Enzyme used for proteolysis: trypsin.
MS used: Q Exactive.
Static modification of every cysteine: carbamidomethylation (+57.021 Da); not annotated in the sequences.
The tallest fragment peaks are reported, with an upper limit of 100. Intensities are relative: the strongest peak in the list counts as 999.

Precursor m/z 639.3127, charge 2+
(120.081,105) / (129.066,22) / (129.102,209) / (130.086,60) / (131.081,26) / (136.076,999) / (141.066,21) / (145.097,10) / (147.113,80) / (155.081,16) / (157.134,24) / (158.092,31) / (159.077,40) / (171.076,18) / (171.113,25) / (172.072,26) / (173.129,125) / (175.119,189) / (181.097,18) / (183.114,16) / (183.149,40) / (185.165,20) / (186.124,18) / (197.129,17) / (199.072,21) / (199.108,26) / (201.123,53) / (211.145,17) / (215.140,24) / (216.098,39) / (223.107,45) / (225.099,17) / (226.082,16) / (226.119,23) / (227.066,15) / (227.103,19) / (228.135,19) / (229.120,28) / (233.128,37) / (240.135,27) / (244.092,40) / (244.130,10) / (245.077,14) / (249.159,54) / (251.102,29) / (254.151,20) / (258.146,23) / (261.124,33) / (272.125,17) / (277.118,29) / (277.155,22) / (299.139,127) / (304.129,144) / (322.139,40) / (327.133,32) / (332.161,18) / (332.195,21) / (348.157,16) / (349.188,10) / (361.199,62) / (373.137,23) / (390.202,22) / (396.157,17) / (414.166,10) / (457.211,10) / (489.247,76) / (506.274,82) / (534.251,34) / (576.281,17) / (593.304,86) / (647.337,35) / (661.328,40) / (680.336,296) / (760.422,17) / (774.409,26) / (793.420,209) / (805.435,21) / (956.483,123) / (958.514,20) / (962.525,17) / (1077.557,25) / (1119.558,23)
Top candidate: ASYYLSSPYAR
ID confidence: high
Alternative assignments: nothing close
PTMs: none | Monoisotopic mass: 1276.6088 Da | Precursor error: +1.6 ppm | Bonds covered: 7 of 10 | Peptide ends: one end was not made by the enzyme
Identified fragments:
* 131.081 = a2+
* 136.076 = imm. Y
* 141.066 = b2-H2O+
* 158.092 = y1-NH3+
* 159.077 = b2+
* 173.129 = internal LS-CO
* 175.119 = y1+
* 183.114 = internal LS-H2O
* 201.123 = internal LS
* 223.107 = internal SY-CO
* 233.128 = internal PY-CO
* 249.159 = internal YL-CO
* 251.102 = internal SY
* 261.124 = internal PY
* 272.125 = internal SSP
* 277.155 = internal YL
* 299.139 = internal YY-CO
* 304.129 = b3-H2O+
* 322.139 = b3+
* 327.133 = internal YY
* 332.161 = y6-NH3++
* 348.157 = internal SPY
* 396.157 = internal SYY-H2O
* 414.166 = internal SYY
* 489.247 = y4-NH3+
* 506.274 = y4+
* 576.281 = y5-NH3+
* 593.304 = y5+
* 680.336 = y6+
* 793.420 = y7+
* 956.483 = y8+